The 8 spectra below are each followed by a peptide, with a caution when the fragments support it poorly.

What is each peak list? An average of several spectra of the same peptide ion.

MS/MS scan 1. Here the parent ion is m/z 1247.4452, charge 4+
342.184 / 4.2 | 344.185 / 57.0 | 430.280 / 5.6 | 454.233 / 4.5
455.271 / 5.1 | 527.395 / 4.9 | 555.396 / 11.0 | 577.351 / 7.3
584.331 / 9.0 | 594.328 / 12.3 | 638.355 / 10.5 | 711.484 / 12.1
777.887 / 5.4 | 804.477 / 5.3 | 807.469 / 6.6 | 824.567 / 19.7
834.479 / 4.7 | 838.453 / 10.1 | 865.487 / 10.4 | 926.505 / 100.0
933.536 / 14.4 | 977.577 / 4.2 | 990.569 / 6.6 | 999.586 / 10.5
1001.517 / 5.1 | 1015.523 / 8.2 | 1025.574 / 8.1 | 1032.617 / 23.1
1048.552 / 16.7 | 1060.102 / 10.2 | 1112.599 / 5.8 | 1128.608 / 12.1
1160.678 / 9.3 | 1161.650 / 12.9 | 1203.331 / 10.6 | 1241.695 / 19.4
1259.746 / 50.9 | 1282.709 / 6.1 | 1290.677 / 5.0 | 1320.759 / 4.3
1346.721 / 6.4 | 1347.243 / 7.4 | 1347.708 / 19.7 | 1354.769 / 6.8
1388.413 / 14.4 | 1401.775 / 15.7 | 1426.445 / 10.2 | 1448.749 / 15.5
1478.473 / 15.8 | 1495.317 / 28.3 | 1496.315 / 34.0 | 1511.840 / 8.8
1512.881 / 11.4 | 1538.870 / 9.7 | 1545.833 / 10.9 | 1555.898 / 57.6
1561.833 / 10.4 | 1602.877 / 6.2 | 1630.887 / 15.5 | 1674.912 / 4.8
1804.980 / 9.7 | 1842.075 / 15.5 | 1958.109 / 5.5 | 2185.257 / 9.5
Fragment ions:
* 1060.102 = y(20)^2
* 1346.721 = y(25)^2
* 1495.317 = y(28)^2
* 1545.833 = y(29)^2
* 1630.887 = y(31)^2
* 1203.331 = y(34)^3
* 1388.413 = y(39)^3
* 555.396 = b(5)
* 711.484 = b(7)
* 824.567 = b(8)
* 807.469 = b(15)^2
* 999.586 = b(19)^2
* 990.569 = b(19)-H2O^2
* 527.395 = a(5)
* 638.355 = int(PALEQV)
* 1347.243 = y(25)^2 13C
Best candidate: KLTLVGVIPESLEPHIGLTPTVEAMIEPALEQVLAALRESGVEAIPR, uncertain

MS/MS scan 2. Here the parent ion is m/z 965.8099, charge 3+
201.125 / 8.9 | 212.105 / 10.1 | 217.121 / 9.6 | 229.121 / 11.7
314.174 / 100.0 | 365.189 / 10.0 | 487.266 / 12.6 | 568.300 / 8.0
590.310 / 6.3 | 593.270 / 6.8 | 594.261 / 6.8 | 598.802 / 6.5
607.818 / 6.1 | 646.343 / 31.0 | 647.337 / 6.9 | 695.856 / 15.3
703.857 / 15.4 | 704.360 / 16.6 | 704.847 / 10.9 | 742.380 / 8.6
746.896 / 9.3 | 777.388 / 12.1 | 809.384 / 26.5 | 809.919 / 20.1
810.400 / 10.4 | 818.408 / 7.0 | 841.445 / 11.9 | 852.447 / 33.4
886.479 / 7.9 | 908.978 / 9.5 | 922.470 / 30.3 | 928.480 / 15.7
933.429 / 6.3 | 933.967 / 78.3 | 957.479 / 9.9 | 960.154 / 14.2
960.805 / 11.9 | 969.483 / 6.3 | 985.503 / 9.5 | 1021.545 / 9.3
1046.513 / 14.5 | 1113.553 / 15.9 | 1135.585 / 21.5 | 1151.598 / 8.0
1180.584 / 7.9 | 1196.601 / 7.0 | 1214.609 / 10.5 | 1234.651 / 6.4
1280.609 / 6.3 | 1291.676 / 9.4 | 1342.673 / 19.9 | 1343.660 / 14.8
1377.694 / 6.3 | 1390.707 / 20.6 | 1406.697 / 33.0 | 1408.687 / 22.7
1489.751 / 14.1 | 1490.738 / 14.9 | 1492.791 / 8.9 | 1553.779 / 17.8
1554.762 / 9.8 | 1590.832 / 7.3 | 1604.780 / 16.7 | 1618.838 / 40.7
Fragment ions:
* 365.189 = y(3)
* 594.261 = y(5)
* 809.384 = y(7)
* 922.470 = y(8)
* 1021.545 = y(9)
* 1135.585 = y(10)
* 568.300 = y(10)^2
* 1234.651 = y(11)
* 1291.676 = y(12)
* 646.343 = y(12)^2
* 1406.697 = y(13)
* 703.857 = y(13)^2
* 1553.779 = y(14)
* 777.388 = y(14)^2
* 229.121 = b(2)
* 742.380 = b(6)
* 841.445 = b(7)
* 928.480 = b(8)
* 985.503 = b(9)
* 1113.553 = b(10)
* 1214.609 = b(11)
* 607.818 = b(11)^2
* 1342.673 = b(12)
* 1489.751 = b(13)
* 1604.780 = b(14)
* 1151.598 = b(21)^2
* 1196.601 = b(11)-H2O
* 598.802 = b(11)-H2O^2
* 201.125 = a(2)
* 960.154 = precursor-NH3^3
* 704.360 = y(13)^2 13C
* 810.400 = y(7) 13C
* 1343.660 = b(12) 13C
* 1490.738 = b(13) 13C
* 1554.762 = y(14) 13C
Best candidate: LDEIDRVSGQTQFN[Deamidated]GVNVLSKNDSMK, secure
Chemical formula: C121H199N35O45S
Calculated mass: 2894.4080 Da

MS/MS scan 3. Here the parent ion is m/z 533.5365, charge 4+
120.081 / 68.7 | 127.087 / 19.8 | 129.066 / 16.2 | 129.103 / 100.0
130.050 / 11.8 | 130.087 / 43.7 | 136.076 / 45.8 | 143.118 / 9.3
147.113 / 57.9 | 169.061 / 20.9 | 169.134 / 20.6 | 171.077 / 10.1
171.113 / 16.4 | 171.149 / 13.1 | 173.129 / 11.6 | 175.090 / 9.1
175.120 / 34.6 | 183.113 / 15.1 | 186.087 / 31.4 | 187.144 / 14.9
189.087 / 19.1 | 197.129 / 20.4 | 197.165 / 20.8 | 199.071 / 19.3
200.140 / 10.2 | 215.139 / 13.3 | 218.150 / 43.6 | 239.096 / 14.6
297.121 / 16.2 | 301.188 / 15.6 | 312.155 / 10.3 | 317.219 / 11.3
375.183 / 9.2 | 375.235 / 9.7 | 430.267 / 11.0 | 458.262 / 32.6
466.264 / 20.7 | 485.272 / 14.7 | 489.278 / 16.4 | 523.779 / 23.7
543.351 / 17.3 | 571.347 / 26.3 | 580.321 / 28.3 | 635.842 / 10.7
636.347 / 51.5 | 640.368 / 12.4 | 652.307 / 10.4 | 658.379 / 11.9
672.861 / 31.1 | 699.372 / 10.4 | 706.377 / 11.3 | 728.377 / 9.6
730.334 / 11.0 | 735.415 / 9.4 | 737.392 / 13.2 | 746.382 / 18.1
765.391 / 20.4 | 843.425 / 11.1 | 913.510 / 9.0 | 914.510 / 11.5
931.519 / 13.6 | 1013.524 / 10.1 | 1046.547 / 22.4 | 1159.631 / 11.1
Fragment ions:
* 147.113 = y(1)
* 218.150 = y(2)
* 317.219 = y(3)
* 931.519 = y(8)
* 466.264 = y(8)^2
* 1046.547 = y(9)
* 523.779 = y(9)^2
* 1159.631 = y(10)
* 580.321 = y(10)^2
* 672.861 = y(12)^2
* 458.262 = b(4)
* 571.347 = b(5)
* 658.379 = b(6)
* 129.103 = y(1)-H2O
* 130.087 = y(1)-NH3
* 200.140 = y(2)-H2O
* 699.372 = y(6)-H2O
* 913.510 = y(8)-H2O
* 635.842 = y(11)-NH3^2
* 728.377 = y(13)-H2O^2
* 640.368 = b(6)-H2O
* 430.267 = a(4)
* 543.351 = a(5)
Best candidate: KISELSEGQIDTLRDEVAK, secure
Chemical formula: C90H155N25O34
Calculated mass: 2130.1168 Da

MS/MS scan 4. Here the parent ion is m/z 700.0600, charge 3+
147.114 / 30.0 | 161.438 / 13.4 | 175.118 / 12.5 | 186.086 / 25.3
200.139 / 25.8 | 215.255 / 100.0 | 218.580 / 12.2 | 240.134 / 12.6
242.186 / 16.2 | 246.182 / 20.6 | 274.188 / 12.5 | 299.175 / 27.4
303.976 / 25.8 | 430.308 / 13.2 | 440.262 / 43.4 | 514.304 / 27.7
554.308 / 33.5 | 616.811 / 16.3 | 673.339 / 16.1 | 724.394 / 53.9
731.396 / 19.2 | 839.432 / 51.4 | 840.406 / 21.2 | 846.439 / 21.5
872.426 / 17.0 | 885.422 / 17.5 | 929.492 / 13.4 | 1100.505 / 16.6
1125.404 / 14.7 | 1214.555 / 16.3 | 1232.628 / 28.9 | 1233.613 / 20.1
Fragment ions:
* 147.114 = y(1)
* 246.182 = y(2)
* 430.308 = y(4)
* 731.396 = y(6)
* 846.439 = y(7)
* 1232.628 = y(11)
* 616.811 = y(11)^2
* 673.339 = y(12)^2
* 242.186 = b(2)
* 554.308 = b(11)-NH3^2
* 299.175 = int(NAL)
* 1233.613 = y(11) 13C
Best candidate: LKNALVNLGNSKDWDALVK, probable
Chemical formula: C94H156N26O28
Calculated mass: 2097.1582 Da

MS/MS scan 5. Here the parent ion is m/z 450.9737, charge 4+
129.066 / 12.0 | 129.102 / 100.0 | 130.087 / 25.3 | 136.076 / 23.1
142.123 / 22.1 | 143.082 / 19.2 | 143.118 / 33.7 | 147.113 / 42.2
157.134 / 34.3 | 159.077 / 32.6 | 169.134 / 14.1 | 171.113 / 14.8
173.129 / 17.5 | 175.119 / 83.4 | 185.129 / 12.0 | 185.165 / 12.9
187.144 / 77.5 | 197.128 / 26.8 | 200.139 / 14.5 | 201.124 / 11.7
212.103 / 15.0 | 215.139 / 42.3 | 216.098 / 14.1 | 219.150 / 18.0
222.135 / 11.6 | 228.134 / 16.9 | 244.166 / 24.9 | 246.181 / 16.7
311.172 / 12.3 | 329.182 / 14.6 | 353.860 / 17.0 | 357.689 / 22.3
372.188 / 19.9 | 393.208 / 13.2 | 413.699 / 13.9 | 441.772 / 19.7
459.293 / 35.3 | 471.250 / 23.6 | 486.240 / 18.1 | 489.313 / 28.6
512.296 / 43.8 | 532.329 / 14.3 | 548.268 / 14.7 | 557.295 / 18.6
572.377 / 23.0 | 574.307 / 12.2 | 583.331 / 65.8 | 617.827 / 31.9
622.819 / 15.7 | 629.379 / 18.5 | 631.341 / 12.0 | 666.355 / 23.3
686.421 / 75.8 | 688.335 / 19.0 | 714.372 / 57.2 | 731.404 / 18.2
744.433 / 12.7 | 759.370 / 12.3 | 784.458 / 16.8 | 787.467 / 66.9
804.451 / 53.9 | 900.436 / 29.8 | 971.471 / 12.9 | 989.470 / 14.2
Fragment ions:
* 175.119 = y(1)
* 512.296 = y(4)
* 583.331 = y(5)
* 714.372 = y(6)
* 357.689 = y(6)^2
* 393.208 = y(7)^2
* 900.436 = y(8)
* 971.471 = y(9)
* 486.240 = y(9)^2
* 557.295 = b(5)
* 688.335 = b(6)
* 759.370 = b(7)
* 548.268 = y(11)-H2O^2
* 311.172 = int(KAE-H2O)
* 329.182 = int(KAE)
Best candidate: LKAEDMAAAN[Deamidated]AMASHLR, secure
Chemical formula: C74H125N23O25S2
Calculated mass: 1799.8658 Da

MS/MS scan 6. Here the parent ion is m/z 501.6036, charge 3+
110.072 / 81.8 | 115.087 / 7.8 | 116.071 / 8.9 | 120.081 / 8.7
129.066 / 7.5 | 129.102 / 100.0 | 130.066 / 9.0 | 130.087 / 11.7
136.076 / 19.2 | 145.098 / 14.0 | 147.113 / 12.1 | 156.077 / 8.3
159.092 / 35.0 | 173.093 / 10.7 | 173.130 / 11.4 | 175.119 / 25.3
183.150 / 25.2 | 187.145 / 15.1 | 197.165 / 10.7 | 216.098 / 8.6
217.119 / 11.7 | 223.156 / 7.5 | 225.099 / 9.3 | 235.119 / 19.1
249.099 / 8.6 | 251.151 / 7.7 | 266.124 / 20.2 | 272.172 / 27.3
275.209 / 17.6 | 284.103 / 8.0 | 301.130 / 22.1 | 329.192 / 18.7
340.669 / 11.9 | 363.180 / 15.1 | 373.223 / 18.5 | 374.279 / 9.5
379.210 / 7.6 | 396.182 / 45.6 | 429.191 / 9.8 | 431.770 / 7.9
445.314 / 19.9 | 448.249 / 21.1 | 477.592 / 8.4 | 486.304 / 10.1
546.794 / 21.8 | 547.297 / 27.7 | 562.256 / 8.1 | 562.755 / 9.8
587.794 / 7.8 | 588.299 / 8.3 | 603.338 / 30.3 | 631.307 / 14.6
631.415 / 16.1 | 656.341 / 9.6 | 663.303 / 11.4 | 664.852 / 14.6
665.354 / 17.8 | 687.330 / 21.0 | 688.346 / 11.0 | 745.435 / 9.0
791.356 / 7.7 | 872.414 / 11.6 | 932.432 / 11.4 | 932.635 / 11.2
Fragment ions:
* 147.113 = y(1)
* 275.209 = y(2)
* 374.279 = y(3)
* 445.314 = y(4)
* 223.156 = y(4)^2
* 745.435 = y(6)
* 373.223 = y(6)^2
* 587.794 = y(11)^2
* 631.307 = y(12)^2
* 687.330 = b(7)
* 872.414 = b(9)
* 129.102 = y(1)-H2O
* 130.087 = y(1)-NH3
* 159.092 = W immonium
* 588.299 = y(11)^2 13C
Best candidate: KISGADDANWAVKK, secure
Chemical formula: C66H107N19O21
Calculated mass: 1501.7889 Da

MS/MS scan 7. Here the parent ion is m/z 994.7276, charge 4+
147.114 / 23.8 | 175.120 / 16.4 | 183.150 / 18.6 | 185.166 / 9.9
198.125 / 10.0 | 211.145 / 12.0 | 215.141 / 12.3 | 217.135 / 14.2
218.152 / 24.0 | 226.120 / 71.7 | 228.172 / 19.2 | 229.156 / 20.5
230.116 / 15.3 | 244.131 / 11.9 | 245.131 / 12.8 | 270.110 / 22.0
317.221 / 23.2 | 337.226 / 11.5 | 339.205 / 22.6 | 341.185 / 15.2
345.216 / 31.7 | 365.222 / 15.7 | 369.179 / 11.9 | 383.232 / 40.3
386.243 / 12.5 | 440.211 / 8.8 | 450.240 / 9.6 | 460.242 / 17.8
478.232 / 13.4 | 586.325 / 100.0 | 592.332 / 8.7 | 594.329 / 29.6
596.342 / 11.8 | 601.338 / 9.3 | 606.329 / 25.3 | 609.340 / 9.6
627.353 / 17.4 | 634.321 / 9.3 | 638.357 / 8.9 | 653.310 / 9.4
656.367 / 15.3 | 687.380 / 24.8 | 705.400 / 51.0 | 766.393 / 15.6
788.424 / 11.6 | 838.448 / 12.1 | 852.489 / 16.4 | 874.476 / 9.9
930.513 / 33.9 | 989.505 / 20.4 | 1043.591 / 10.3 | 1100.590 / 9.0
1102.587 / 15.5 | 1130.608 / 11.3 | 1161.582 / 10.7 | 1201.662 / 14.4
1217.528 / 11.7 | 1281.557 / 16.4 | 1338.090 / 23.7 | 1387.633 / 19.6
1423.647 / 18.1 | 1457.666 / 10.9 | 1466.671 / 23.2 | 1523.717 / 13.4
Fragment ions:
* 147.114 = y(1)
* 218.152 = y(2)
* 317.221 = y(3)
* 586.325 = y(6)
* 687.380 = y(7)
* 788.424 = y(8)
* 386.243 = b(4)
* 606.329 = b(6)
* 1102.587 = b(11)
* 1201.662 = b(12)
* 601.338 = b(12)^2
* 592.332 = b(12)-H2O^2
* 270.110 = int(PGD)
* 339.205 = int(PQL)
* 369.179 = int(PGDV)
* 440.211 = int(PGDVA)
* 596.342 = int(PQLSAV)
Best candidate: KTGVGYPQLSAVIEC[Carbamidomethyl]ADAAHGLGGM[Oxidation]IVSDGGC[Carbamidomethyl]TTPGDVAK, probable
Chemical formula: C167H271N47O59S3
Calculated mass: 3974.8812 Da

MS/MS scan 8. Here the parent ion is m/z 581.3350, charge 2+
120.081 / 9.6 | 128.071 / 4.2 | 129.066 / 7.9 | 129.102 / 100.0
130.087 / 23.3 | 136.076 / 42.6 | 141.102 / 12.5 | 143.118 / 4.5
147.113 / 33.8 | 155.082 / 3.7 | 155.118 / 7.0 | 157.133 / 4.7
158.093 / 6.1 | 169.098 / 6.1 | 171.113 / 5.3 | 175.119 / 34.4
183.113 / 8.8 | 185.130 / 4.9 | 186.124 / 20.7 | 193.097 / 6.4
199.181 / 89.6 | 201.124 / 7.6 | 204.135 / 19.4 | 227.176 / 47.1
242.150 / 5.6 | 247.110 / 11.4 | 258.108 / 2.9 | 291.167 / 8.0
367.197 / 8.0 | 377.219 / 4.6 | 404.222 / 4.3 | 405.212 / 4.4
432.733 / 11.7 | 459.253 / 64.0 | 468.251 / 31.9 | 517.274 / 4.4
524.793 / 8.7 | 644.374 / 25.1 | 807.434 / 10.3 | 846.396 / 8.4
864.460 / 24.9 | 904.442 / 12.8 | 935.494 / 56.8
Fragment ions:
* 147.113 = y(1)
* 204.135 = y(2)
* 291.167 = y(3)
* 459.253 = y(5)
* 644.374 = y(7)
* 807.434 = y(8)
* 404.222 = y(8)^2
* 864.460 = y(9)
* 432.733 = y(9)^2
* 935.494 = y(10)
* 468.251 = y(10)^2
* 524.793 = y(11)^2
* 227.176 = b(2)
* 129.102 = y(1)-H2O
* 130.087 = y(1)-NH3
* 186.124 = y(2)-H2O
* 199.181 = a(2)
* 129.066 = int(AG)
* 141.102 = int(PA-CO)
* 157.133 = int(LA-CO)
* 169.098 = int(PA)
* 185.130 = int(LA)
* 242.150 = int(LAG)
* 405.212 = int(LAGY)
* 136.076 = Y immonium
Best candidate: LLAGYGKPASGK, secure
Chemical formula: C53H88N14O15
Calculated mass: 1160.6554 Da

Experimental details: organism=Escherichia coli. Fragmentation method: HCD.